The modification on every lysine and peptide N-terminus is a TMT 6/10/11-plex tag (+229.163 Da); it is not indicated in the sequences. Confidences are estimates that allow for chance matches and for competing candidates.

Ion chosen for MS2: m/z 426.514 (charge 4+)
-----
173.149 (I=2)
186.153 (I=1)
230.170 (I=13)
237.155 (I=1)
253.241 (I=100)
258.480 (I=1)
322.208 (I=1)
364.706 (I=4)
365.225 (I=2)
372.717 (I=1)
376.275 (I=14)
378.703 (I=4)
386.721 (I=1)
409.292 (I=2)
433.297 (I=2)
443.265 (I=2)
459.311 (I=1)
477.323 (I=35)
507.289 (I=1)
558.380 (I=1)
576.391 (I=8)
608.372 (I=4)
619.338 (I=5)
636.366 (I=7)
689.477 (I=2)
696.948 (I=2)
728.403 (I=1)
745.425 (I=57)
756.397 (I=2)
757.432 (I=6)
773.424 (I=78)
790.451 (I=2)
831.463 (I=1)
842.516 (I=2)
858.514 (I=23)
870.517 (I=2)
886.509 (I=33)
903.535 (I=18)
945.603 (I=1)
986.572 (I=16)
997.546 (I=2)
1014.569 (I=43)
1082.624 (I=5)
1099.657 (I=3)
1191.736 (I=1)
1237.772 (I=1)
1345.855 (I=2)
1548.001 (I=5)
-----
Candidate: RSYHLQIVTK [99%]
Modified residues: only the fixed ones | Elemental formula: C72[13C]8H133N19[15N]2O19 | Calculated monoisotopic mass: 1702.0296 Da | Bond coverage: 8 of 9 | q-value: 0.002 | Protein match: Indoleamine 2,3-dioxygenase 1 (IDO1, P14902) | Residues: 343-352 | Protein's organism: Homo sapiens
Assigned peaks: 230.170 is cleaved tag; 237.155 is b2²⁺; 258.480 is b4³⁺; 376.275 is y1; 378.703 is b4-NH3²⁺; 443.265 is b9³⁺; 459.311 is y2-H2O; 477.323 is y2; 558.380 is y3-H2O; 576.391 is y3; 608.372 is a3; 619.338 is b3-NH3; 636.366 is b3; 689.477 is y4; 745.425 is a4; 756.397 is b4-NH3; 773.424 is b4; 858.514 is a5; 886.509 is b5; 986.572 is a6; 997.546 is b6-NH3; 1014.569 is b6

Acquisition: The analysed material came from Homo sapiens. The sample: material: colon tissue (tumor and matched normal adjacent tissue); clinical group: colorectal cancer patient; extract: MHC class I immunoprecipitation (W6/32); tmt channels: normal adjacent tissue (126) and tumor (127N). Protein digestion was performed with trypsin. Mass spectrometer: Orbitrap Exploris 480.